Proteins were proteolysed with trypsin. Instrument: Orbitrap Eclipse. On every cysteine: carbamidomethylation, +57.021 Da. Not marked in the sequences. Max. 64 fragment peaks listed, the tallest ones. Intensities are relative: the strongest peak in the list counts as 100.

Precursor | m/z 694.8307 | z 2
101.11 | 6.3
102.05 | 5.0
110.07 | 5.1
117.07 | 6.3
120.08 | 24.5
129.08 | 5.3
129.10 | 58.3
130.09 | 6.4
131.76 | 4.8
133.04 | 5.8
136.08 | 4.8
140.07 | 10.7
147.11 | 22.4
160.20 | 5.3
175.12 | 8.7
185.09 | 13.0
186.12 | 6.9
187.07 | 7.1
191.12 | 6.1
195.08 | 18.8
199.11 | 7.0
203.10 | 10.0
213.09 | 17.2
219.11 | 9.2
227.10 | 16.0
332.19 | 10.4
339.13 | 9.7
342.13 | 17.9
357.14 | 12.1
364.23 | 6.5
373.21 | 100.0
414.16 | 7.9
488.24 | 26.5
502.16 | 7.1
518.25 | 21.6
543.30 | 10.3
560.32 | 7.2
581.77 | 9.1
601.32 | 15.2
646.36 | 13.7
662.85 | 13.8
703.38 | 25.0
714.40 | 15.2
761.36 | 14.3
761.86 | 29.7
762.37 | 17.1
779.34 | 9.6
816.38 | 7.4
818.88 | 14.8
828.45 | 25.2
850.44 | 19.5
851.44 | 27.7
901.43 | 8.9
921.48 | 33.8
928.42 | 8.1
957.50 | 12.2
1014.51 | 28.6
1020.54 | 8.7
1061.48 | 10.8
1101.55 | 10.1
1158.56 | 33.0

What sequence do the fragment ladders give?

The precursor ion at m/z 694.8307 carries charge 2+, so its neutral mass is 1387.647 Da.

Beginning at water plus a proton (19.018), read the y ions from the C-terminus:
y1 147.11: +128.09 = K
y3 373.21: +226.10 = possibly E + P (order not shown)
y4 488.24: +115.03 = D
y5 601.32: +113.08 = L/I
y6 714.40: +113.08 = L/I
y7 828.45: +114.05 = N
y8 957.50: +129.05 = E
y9 1014.51: +57.01 = G
y10 1101.55: +87.04 = S
y11 1158.56: +57.01 = G
Beyond the last y ion, up to the whole peptide (MH+): 230.09 = possibly E + T, or M + V (order not shown)

Partial sequence: {230.09}GSGENLLD{226.10}K. L = Leu or Ile.

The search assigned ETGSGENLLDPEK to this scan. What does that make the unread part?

230.09: ET, 230.090 by calculation
226.10: PE, 226.095 by calculation
Whole peptide: calculated 1387.647 Da, measured 1387.647.

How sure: secure, 99%
Assigned peaks:
101.11: immonium K
102.05: a(1)
129.10: y(1)-H2O
130.09: y(1)-NH3
147.11: y(1)
203.10: a(2)
213.09: b(2)-H2O
342.13: internal DPE
357.14: b(4)-H2O
373.21: y(3)
414.16: b(5)-H2O
488.24: y(4)
601.32: y(5)
714.40: y(6)
828.45: y(7)
901.43: b(9)
957.50: y(8)
1014.51: y(9)
1101.55: y(10)
1158.56: y(11)